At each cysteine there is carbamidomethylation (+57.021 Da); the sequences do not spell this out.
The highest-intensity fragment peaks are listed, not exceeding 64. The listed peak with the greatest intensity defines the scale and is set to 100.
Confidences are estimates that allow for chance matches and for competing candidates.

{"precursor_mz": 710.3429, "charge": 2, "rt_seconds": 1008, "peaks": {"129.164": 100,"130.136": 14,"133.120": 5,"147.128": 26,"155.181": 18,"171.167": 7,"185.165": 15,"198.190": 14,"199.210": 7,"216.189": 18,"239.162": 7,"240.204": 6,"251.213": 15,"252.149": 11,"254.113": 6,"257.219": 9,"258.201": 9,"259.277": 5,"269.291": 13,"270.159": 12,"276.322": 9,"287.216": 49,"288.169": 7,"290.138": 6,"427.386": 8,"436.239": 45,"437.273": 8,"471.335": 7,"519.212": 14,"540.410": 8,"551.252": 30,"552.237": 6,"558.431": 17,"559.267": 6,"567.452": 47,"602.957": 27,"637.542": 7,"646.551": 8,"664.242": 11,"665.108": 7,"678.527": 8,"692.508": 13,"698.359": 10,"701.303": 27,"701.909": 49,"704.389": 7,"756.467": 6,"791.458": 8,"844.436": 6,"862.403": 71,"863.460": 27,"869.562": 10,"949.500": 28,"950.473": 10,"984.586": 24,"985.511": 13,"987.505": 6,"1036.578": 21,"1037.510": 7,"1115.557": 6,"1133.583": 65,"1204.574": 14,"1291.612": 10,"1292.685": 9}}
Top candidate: KSAPSSPTLDCEK 0.60
Neutral mass: 1418.671 Da
Peak labels:
- y7, 862.40
- y11, 1204.57

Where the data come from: Sample conditions: run type: standard. For these spectra the fragmentation method was HCD. No biological sample was used; the peptides were synthesised.